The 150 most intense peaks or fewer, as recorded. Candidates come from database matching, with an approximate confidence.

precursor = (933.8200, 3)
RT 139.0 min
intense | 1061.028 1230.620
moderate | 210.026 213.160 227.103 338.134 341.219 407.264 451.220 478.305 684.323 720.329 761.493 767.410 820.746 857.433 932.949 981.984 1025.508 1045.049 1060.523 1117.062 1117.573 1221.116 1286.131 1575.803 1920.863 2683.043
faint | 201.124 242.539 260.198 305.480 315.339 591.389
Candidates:
1. VIQPELASADTVTSHDASTN[Deamidated]GLIAFIK (prob. 0.80)
Measured neutral mass: 2798.438 Da
Fragment matches: 213.160 (b2) | 260.198 (y2) | 341.219 (b3) | 407.264 (y3) | 478.305 (y4) | 591.389 (y5) | 761.493 (y7) | 1060.523 (y21(2+)) | 1061.028 (y21(2+)+i) | 1117.062 (y22(2+)) | 1117.573 (y22(2+)+i) | 1221.116 (y24-H2O(2+)) | 1575.803 (y15)

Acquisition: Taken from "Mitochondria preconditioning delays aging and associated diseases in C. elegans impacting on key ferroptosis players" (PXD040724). The material is from Caenorhabditis elegans. The study asks whether mild iron depletion, through frataxin silencing or the iron chelator bipyridine, protects C. elegans against hypoxia-, age- and proteotoxicity-induced neuromuscular decline, possibly by counteracting ferroptosis. Proteomics of worm lysates was used to examine the mechanism. Sample conditions: material: whole worms; extract: tryptic digest of worm lysate. Digestion of the proteins employed trypsin. The instrument was Q Exactive.